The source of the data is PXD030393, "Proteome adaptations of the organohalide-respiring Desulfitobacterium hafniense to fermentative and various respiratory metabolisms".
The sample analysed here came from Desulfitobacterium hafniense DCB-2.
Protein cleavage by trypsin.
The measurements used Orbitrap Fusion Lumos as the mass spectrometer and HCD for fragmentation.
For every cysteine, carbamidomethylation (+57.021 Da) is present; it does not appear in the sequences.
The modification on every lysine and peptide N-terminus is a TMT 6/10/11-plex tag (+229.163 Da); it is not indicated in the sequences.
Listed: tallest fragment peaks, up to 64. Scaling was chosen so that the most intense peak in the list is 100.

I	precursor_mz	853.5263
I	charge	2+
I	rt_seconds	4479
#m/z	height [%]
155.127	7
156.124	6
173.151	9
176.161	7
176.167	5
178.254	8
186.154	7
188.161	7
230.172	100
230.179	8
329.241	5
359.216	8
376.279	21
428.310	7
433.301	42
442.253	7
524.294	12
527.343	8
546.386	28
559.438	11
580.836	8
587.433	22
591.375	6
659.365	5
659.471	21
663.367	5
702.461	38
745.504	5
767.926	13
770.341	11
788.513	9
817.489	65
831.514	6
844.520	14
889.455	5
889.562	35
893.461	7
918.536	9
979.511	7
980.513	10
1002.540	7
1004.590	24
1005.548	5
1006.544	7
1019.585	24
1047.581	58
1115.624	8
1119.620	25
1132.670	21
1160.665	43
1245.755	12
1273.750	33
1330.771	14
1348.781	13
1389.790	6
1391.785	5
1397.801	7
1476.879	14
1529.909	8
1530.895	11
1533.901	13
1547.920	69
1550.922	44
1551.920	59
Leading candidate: KDDTELLGK, 0.99
Molecular formula: C67[13C]12H135N14[15N]3O23; Monoisotopic mass: 1705.0230 Da; Error: +8.8 ppm; Intensity explained: 60%; Neutral mass: 1705.038 Da
Annotation:
- intact tag, 230.172
- y1+, 376.279
- y2+, 433.301
- b5++, 524.294
- y3+, 546.386
- a1+, 559.438
- b6++, 580.836
- b1+, 587.433
- y4+, 659.471
- b2+, 702.461
- y5+, 788.513
- b3+, 817.489
- precursor-H2O++, 844.520
- y6+, 889.562
- b4+, 918.536
- y7+, 1004.590
- a5+, 1019.585
- b5+, 1047.581
- y8+, 1119.620
- a6+, 1132.670
- b6+, 1160.665
- a7+, 1245.755
- b7+, 1273.750
- b8+, 1330.771